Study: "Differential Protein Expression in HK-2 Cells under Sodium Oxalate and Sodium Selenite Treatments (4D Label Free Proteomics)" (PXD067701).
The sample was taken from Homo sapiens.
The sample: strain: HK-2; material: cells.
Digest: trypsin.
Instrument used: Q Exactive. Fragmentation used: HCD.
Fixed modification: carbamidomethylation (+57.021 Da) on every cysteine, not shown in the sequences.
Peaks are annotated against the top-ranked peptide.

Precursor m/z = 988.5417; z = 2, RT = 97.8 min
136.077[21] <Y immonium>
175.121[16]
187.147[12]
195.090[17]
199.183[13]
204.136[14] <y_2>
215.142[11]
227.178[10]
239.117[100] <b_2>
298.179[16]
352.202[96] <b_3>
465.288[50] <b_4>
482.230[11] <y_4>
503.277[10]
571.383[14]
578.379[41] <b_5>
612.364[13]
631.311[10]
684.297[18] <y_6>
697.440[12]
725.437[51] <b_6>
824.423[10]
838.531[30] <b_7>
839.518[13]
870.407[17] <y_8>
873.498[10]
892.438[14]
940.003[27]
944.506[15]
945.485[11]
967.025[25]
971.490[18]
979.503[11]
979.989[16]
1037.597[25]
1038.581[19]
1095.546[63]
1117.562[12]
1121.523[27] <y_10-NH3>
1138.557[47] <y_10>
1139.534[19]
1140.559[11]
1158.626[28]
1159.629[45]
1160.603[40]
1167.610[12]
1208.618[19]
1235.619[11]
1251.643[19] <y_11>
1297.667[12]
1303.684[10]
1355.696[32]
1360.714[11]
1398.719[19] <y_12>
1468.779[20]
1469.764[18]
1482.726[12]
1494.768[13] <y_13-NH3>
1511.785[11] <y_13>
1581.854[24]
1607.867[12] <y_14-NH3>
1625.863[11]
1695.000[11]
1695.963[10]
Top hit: THILLFLPK(carb)SVSDYDGK
Probability correct: 0.90
Alternatives: none
Mods: carbamylation on K9; Elemental formula: C91H142N22O27; Theoretical neutral mass: 1975.0415 Da; Precursor mass error: +13.8 ppm; Explained intensity: 43%; Protein: Protein disulfide-isomerase (P4HB, P07237); Taxon: Homo sapiens; Order not fixed by the main ion series: T1-H2, P8-K9, S10-V11, S12-D13, Y14-D15, G16-K17